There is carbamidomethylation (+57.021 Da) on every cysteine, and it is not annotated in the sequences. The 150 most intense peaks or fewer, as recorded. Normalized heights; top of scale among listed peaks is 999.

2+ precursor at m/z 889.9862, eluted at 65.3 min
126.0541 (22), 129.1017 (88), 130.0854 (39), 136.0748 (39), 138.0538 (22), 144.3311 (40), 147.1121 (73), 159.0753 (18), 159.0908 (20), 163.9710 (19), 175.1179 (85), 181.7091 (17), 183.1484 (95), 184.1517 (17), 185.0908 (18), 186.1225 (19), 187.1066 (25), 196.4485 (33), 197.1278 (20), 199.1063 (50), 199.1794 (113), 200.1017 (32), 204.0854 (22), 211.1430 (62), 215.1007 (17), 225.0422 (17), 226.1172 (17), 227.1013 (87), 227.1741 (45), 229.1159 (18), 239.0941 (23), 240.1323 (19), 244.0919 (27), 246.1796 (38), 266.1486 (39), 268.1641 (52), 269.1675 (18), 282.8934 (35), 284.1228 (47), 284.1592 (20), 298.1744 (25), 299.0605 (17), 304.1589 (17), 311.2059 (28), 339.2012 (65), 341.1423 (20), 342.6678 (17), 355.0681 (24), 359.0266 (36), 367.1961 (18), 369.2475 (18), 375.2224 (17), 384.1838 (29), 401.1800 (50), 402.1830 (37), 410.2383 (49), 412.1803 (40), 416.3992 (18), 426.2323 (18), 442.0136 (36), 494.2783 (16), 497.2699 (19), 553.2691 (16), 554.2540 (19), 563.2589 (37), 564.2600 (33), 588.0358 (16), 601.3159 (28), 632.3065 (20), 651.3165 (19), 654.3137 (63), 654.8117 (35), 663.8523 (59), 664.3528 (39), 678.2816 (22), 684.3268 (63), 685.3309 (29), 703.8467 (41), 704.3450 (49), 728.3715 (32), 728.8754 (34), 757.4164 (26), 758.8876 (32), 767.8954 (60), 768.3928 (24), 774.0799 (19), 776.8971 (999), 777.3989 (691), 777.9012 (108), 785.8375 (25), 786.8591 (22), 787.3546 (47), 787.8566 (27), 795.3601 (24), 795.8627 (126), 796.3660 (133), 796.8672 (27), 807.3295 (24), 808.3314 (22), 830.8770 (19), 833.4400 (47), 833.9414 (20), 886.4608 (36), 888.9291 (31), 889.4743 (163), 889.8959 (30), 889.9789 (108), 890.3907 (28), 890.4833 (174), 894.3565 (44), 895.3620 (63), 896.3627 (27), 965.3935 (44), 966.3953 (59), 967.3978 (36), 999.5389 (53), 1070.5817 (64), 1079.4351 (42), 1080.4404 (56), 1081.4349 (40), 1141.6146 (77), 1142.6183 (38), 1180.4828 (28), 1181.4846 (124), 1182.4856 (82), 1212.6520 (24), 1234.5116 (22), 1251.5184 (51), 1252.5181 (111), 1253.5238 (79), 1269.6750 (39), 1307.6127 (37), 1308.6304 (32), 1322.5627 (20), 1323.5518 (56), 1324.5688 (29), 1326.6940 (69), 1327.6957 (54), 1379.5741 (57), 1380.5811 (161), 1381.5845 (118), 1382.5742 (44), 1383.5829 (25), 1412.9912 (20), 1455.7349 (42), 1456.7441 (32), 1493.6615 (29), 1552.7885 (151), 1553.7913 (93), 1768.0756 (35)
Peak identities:
y1 147.11
y2 246.18
y3 375.22
y5 601.32
y6 757.42
y7 886.46
y8 999.54
y9 1070.58
y10 1141.61
y11 1212.65
y12 1269.68
y13 1326.69
y13^2 663.85
y14 1455.73
y14^2 728.37
y15 1552.79
y15^2 776.90
y16^2 833.44
b2 227.17
y1-18 129.10
y1-17 130.09
y15-18^2 767.90
b15-17^2 758.89
a2 199.18
precursor^2 889.98
internal GAA 200.10
internal EGG 244.09
internal PEG 284.12
internal PEGG 341.14
internal PEGGA 412.18
y13^2 isotope 664.35
y14^2 isotope 728.88
y15-18^2 isotope 768.39
y15^2 isotope 777.40
y15^2 2nd isotope 777.90
y16^2 isotope 833.94
precursor^2 isotope 890.48
y10 isotope 1142.62
y13 isotope 1327.70
y14 isotope 1456.74
y15 isotope 1553.79
Best match: LIPEGGAAALERPEEVK
Certainty: secure, 99%
Modifications: none; Calculated monoisotopic mass: 1777.9574 Da; Precursor mass error: +0.2 ppm; Matched intensity: 47%; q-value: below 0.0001; Organism: Sparus aurata; Measured neutral mass: 1777.958 Da; Residues whose order the peaks leave open: P13-E14
Likely co-fragmented peptide: VSPLGAATNASEDQMER, charge 2, m/z 888.42; its peaks: y1 175.12, b2 187.11, b3 284.16, y2 304.16, y4 563.26, y5 678.28, y6 807.33, y7 894.36, y8 965.39, y9 1079.44, y10 1180.48, y11 1251.52, y12 1322.56, y13 1379.57

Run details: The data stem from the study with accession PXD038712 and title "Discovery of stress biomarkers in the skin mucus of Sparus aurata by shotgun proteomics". The sample derives from Sparus aurata. Sample conditions: material: skin mucus; treatment: hypoxia. Digestion enzyme: trypsin. The mass spectrometer was Q Exactive.